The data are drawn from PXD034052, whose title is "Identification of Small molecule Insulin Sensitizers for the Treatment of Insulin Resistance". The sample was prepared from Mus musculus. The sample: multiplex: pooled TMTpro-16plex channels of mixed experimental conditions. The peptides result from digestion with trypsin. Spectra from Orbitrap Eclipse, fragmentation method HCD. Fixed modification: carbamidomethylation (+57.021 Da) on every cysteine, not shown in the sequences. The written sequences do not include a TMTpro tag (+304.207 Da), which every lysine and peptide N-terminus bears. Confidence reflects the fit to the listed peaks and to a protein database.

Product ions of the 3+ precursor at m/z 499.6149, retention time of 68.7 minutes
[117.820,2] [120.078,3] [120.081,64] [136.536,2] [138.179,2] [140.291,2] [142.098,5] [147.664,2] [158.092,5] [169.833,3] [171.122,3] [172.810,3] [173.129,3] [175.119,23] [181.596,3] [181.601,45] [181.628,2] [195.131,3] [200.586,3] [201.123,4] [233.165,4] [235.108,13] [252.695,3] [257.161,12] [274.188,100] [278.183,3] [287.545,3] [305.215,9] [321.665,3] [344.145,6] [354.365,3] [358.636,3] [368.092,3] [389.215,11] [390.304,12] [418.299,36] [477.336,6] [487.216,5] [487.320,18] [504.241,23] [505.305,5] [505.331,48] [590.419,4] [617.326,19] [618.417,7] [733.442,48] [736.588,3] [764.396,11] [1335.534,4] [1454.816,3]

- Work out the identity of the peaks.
  175.119	y1 +R
274.188	y2 +V
389.215	y3 +D
504.241	y4 +D
617.326	y5 +L
764.396	y6 +F
418.299	b1 +L
505.331	b2 +S
618.417	b3 +L
733.442	b4 +D
158.092	y1-NH3
257.161	y2-NH3
487.216	y4-NH3
487.320	b2-H2O
390.304	a1
477.336	a2
590.419	a3
173.129	SL-CO internal
201.123	SL internal
344.145	LDD internal
120.081	immonium F
305.215	intact tag

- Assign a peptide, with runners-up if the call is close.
  - LSLDFLDDVR | very strong, 99%

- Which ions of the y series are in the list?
  y1, y2, y3, y4, y5 and y6.

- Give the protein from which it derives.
  Signal peptidase complex catalytic subunit SEC11A (Sec11a, Q9R0P6), residues 2 to 11.

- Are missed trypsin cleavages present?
  No, none.